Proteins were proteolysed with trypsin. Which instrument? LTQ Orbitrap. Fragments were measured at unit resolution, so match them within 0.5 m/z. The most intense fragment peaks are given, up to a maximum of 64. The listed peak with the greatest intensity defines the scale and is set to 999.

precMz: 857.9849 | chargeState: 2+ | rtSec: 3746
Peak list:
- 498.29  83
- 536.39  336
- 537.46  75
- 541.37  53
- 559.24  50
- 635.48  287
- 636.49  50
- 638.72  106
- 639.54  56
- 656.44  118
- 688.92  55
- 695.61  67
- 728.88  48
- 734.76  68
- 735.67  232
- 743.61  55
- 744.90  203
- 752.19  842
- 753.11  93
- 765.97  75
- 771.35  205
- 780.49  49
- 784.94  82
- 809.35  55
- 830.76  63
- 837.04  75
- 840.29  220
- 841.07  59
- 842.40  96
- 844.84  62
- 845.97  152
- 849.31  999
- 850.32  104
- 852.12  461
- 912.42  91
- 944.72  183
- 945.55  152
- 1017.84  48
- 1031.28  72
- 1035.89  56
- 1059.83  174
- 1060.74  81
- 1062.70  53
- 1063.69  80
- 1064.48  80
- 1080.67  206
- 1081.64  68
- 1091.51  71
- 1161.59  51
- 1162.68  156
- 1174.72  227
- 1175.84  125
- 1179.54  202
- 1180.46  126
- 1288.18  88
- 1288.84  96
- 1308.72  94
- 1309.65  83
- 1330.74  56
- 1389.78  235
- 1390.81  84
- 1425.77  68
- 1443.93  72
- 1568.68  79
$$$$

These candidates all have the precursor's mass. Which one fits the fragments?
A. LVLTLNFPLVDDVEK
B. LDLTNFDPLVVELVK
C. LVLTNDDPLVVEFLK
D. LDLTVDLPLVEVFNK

(C)

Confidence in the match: 99%
Ion assignments: [(849.31, "precursor-H2O²⁺"), (752.19, "y(13)²⁺"), (536.39, "y(4)"), (635.48, "y(5)"), (1389.78, "y(12)"), (1174.72, "y(10)"), (1080.67, "b(10)"), (771.35, "b(7)"), (944.72, "y(8)"), (1059.83, "y(9)"), (1162.68, "b(11)-NH3"), (1175.84, "y(10) M+1"), (656.44, "b(6)"), (1288.84, "y(11)"), (1308.72, "b(12)"), (1390.81, "y(12) M+1"), (1309.65, "b(12) M+1"), (1060.74, "y(9) M+1"), (1063.69, "b(10)-NH3"), (537.46, "y(4) M+1"), (1081.64, "b(10) M+1"), (695.61, "y(12)²⁺"), (1062.70, "b(10)-H2O"), (541.37, "b(5)"), (636.49, "y(5) M+1")]